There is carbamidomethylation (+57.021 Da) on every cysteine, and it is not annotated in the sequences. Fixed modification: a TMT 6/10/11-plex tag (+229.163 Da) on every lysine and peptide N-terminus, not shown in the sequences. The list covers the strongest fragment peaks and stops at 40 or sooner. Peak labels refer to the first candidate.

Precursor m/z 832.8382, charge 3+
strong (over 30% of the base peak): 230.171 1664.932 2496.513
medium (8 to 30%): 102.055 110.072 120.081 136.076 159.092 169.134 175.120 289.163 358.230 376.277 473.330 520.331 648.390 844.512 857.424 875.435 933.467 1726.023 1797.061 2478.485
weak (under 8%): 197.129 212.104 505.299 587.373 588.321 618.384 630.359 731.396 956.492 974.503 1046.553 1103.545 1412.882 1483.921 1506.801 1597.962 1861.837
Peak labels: 376.277 y1, 473.330 y2, 587.373 y3, 1412.882 b8, 1483.921 b9, 1597.962 b10, 1726.023 b11, 1797.061 b12, 2496.513 prec, 102.055 imm(E), 230.171 intact tag
Proposed sequence: ELIKVLEEANQAINPK (prob. 90%)
Modified residues: only the fixed ones; Molecular formula: C104[13C]12H197N24[15N]3O32; Calculated mass: 2495.4932 Da; Precursor error: -0.2 ppm; Intensity explained: 28%; Backbone bonds with an ion: 8 of 15; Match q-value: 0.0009; Taxon: Homo sapiens; Observed mass: 2495.493 Da

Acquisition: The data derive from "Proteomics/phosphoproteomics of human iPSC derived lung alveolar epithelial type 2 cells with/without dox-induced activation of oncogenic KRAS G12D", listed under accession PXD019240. The sample under study is from Homo sapiens. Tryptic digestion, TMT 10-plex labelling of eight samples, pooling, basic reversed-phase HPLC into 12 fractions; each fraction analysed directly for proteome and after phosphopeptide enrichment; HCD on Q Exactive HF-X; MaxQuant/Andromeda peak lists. The sample: strain: iPSC line with NKX2-1 GFP and SFTPC tdTomato reporters; material: iPSC-derived alveolar epithelial type 2 cells; genotype: doxycycline-inducible KRAS G12D in AAVS1; extract: whole proteome; tmt mix: doxycycline vs vehicle. Protein digestion was performed with trypsin. Run on Q Exactive HF-X. Fragment peaks have been charge-reduced to 1+ wherever their charge could be determined.